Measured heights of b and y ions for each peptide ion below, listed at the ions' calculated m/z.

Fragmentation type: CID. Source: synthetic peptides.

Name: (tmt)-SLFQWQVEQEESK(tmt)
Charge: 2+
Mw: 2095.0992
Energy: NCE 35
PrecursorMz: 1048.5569
M/Z;Height;annotation
317.202;12;b1
376.276;17;y1
430.286;28;b2
463.308;37;y2
577.355;45;b3
592.350;36;y3
705.413;100;b4
721.393;34;y4
833.917;5;y11 2+
849.452;50;y5
890.459;4;y12 2+
891.493;55;b5
978.494;80;y6
1019.551;81;b6
1077.562;63;y7
1118.620;61;b7
1205.621;44;y8
1247.662;52;b8
1375.721;21;b9
1391.700;87;y9
1504.763;29;b10
1519.759;25;y10
1633.806;25;b11
1666.827;27;y11
1720.838;6;b12
1779.911;10;y12
$$$$

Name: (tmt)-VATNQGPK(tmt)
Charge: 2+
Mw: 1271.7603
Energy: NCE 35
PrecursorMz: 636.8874
M/Z;Height;annotation
329.239;39;b1
376.276;24;y1
400.276;39;b2
437.253;2;y6 2+
472.772;7;y7 2+
473.328;44;y2
501.323;27;b3
530.350;61;y3
615.366;100;b4
658.409;12;y4
743.425;42;b5
772.451;34;y5
800.446;24;b6
873.499;33;y6
897.499;3;b7
944.536;71;y7
$$$$

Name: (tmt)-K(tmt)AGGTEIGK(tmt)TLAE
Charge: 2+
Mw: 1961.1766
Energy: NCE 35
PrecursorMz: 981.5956
M/Z;Height;annotation
501.803;1;b6 2+
558.345;2;b7 2+
586.856;3;b8 2+
587.428;28;b1
658.465;10;b2
688.385;1;y12 2+
715.487;6;b3
765.485;46;b9 2+
772.508;5;b4
790.487;6;y5
816.008;52;b10 2+
847.509;19;y6
872.550;81;b11 2+
873.556;11;b5
908.069;100;b12 2+
960.593;19;y7
1002.598;21;b6
1089.635;4;y8
1115.682;14;b7
1172.704;6;b8
1190.683;5;y9
1247.704;4;y10
1304.726;14;y11
1375.763;23;y12
$$$$

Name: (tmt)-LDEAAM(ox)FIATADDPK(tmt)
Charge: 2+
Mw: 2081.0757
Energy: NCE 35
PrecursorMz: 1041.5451
M/Z;Height;annotation
343.254;1;b1
376.276;10;y1
458.281;9;b2
473.328;100;y2
587.324;6;b3
588.355;10;y3
658.361;5;b4
703.382;2;y4
729.398;7;b5
748.387;1;y12 2+
774.419;4;y5
812.908;2;y13 2+
870.422;6;y14 2+
875.467;6;y6
876.433;7;b6
946.504;13;y7
1023.502;19;b7
1059.588;5;y8
1136.586;13;b8
1206.657;3;y9
1207.623;12;b9
1308.671;3;b10
1353.692;2;y10
1379.708;2;b11
1424.729;2;y11
1494.735;13;b12
1495.766;11;y12
1609.762;57;b13
1624.809;4;y13
1706.814;2;b14
1739.836;2;y14
$$$$

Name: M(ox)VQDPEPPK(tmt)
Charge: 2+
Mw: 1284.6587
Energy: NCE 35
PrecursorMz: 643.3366
M/Z;Height;annotation
247.111;9;b2
375.170;16;b3
376.276;15;y1
398.742;7;y5 2+
456.255;2;y6 2+
473.328;15;y2
490.197;58;b4
520.285;14;y7 2+
569.819;6;y8 2+
570.381;96;y3
587.249;5;b5
699.424;8;y4
716.292;52;b6
796.477;100;y5
813.345;3;b7
910.398;3;b8
911.504;22;y6
1039.562;6;y7
$$$$

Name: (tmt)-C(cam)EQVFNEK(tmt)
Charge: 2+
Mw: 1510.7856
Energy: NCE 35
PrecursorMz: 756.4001
M/Z;Height;annotation
376.276;65;y1
390.201;32;b1
497.282;1;y6 2+
505.318;28;y2
519.243;66;b2
561.803;2;y7 2+
619.361;69;y3
647.302;100;b3
746.370;45;b4
766.430;83;y4
865.498;62;y5
893.439;46;b5
993.557;59;y6
1007.482;33;b6
1122.599;41;y7
1136.524;56;b7
$$$$

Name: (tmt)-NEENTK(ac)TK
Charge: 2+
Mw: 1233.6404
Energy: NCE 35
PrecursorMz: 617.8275
M/Z;Height;annotation
248.160;57;y2
317.182;5;y5 2+
344.213;11;b1
381.703;6;y6 2+
418.266;30;y3
446.225;10;y7 2+
473.256;37;b2
494.251;10;b6 2+
519.314;31;y4
544.775;40;b7 2+
602.298;90;b3
633.357;20;y5
716.341;54;b4
762.399;21;y6
817.389;85;b5
891.442;14;y7
987.494;100;b6
1088.542;53;b7
$$$$

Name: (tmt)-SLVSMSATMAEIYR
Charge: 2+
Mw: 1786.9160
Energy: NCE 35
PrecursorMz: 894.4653
M/Z;Height;annotation
317.202;26;b1
338.182;2;y2
430.286;49;b2
451.266;18;y3
529.355;54;b3
580.309;5;y4
586.776;2;y10 2+
616.387;31;b4
651.346;11;y5
679.826;1;y12 2+
747.427;27;b5
782.387;11;y6
834.459;21;b6
883.434;13;y7
905.496;11;b7
954.471;23;y8
1006.544;18;b8
1041.503;45;y9
1137.584;8;b9
1172.544;28;y10
1208.622;13;b10
1259.576;100;y11
1337.664;28;b11
1358.644;41;y12
1450.748;8;b12
1471.728;18;y13
1613.812;6;b13
$$$$